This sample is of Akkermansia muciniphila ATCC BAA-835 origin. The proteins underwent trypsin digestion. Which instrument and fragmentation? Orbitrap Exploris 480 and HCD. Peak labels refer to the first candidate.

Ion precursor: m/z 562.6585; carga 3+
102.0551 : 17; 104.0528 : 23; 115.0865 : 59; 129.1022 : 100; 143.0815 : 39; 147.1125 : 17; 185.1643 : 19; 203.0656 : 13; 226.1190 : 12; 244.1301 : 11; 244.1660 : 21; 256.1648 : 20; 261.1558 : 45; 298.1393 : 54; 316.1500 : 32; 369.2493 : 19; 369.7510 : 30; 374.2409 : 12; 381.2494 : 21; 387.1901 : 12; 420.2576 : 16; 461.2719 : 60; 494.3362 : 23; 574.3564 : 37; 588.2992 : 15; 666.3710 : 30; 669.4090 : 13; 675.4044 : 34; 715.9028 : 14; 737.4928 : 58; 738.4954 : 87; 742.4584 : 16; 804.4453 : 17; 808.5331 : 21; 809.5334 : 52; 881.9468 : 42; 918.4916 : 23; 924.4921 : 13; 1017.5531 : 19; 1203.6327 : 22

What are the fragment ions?
102.0551 = E immonium, 115.0865 = a2+, 129.1022 = y1-H2O+, 143.0815 = b2+, 147.1125 = y1+, 244.1301 = y2-NH3+, 256.1648 = b3+, 261.1558 = y2+, 374.2409 = y3+, 461.2719 = y4+, 574.3564 = y5+, 666.3710 = y11++, 669.4090 = b6+, 675.4044 = y6+, 715.9028 = y12++, 804.4453 = y7+, 918.4916 = y8+, 1017.5531 = y9+, 1203.6327 = y10+

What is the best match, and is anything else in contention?
1) AALVKWVNETISINK, secure, 99%

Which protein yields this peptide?
Flavodoxin-like domain-containing protein (Amuc_1804, B2UN11), residues 164 to 178.

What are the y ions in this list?
y1, y2, y3, y4, y5, y6, y7, y8, y9, y10, y11 and y12.